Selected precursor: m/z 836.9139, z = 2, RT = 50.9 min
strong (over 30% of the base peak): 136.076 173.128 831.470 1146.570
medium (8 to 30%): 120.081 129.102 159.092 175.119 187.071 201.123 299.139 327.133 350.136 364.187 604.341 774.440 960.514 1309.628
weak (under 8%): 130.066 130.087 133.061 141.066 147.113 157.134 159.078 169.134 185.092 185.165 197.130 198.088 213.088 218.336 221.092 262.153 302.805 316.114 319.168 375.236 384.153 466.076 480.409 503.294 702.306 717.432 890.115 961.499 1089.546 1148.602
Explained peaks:
175.119,y1
262.153,y2
375.236,y3
503.294,y5
604.341,y6
717.432,y7
774.440,y8
831.470,y9
960.514,y10
1089.546,y11
1146.570,y12
1309.628,y13
201.123,b2
364.187,b3
173.128,a2
141.066,int(TG-H2O)
159.078,int(TG)
187.071,int(GE)
221.092,int(YG)
299.139,int(YY-CO)
316.114,int(GEE)
327.133,int(YY)
350.136,int(YGE)
384.153,int(YYG)
136.076,immonium Y
Best hit: SLYYGEEGGLTGALSR (confidence 99%)
Mods: none
Molecular formula: C73H113N19O26
Mass error: +1.7 ppm
Cleavages seen: 13 of 15
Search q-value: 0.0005
Order not shown by the fragments: S1-L2, G12-A13

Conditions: Proteolysis was carried out with trypsin. The measurements were made on Q Exactive HF.